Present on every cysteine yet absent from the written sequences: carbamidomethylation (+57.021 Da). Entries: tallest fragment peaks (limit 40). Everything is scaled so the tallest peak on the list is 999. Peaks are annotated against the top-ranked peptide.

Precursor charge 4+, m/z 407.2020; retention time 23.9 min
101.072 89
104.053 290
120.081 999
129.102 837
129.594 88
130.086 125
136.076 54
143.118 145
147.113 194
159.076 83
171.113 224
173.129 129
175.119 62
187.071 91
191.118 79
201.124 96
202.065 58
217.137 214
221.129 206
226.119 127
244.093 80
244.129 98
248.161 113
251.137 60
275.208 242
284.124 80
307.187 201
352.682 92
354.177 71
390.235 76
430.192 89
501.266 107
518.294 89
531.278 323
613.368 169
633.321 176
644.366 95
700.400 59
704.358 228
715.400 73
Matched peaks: y1 +K (147.113), y2 +K (275.208), y3 +D (390.235), y4 +Q (518.294), y5 +D (633.321), y6 +A (704.358), y6^2 (352.682), y1-H2O (129.102), y1-NH3 (130.086), y2-NH3^2 (129.594), y4-NH3 (501.266), y4-NH3^2 (251.137), a2 (217.137), int. DA-CO (159.076), int. DA (187.071), int. DQ (244.093), int. KD (244.129), int. KDAD (430.192), immonium Q (101.072), immonium M (104.053), immonium F (120.081)
First choice: MIKDADTFADQDKK (90%)
Calculated monoisotopic mass: 1624.7767 Da; Mass error: +1.4 ppm; Cleavages seen: 6 of 13; Neutral mass: 1624.779 Da

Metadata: The sample comes from Macrostomum lignano. Proteins were digested with trypsin. Instrument used: Q Exactive. Fragmentation used: HCD.